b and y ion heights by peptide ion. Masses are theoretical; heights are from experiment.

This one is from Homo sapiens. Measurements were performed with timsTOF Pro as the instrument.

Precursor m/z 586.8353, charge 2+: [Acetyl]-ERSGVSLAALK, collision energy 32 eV
260.197 328 y2
331.234 992 y3
402.271 272 y4
515.355 70 y5
571.283 650 b5
602.387 154 y6
658.315 147 b6
771.400 580 b7
842.437 419 b8
913.474 999 b9
1026.558 321 b10

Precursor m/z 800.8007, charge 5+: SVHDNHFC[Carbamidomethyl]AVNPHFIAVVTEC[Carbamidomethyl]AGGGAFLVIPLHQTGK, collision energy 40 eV
204.134 227 y2
305.182 180 y3
324.167 214 b3
390.722 459 y7(2+)
419.186 189 b7(2+)
433.241 270 y4
439.194 232 b4
447.264 339 y8(2+)
499.201 343 b8(2+)
534.719 296 b9(2+)
553.237 146 b5
553.340 270 y10(2+)
570.299 510 y5
584.254 223 b10(2+)
641.275 244 b11(2+)
662.393 193 y12(2+)
683.383 291 y6
690.295 193 b6
690.904 133 y13(2+)
719.414 184 y14(2+)
747.925 261 y15(2+)
758.331 373 b13(2+)
780.436 999 y7
783.444 227 y16(2+)
831.865 197 b14(2+)
837.364 360 b7
863.459 266 y17(2+)
888.407 214 b15(2+)
893.520 476 y8
923.926 613 b16(2+)
973.460 382 b17(2+)
978.504 103 y19(2+)
992.589 283 y9
997.394 141 b8
1022.994 437 b18(2+)
1028.038 116 y20(2+)
1068.432 47 b9
1073.518 296 b19(2+)
1105.673 150 y10
1113.091 253 y22(2+)
1138.039 274 b20(2+)
1218.055 163 b21(2+)
1252.741 111 y11
1253.573 244 b22(2+)
1281.543 43 b11
1504.700 90 b28(2+)

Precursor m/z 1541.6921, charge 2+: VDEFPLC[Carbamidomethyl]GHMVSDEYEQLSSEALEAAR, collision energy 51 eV
344.145 749 b3
446.236 583 y4
559.320 500 y5
630.357 229 y6
933.464 999 y9
1046.548 728 y10
1055.462 208 b9
1186.502 624 b10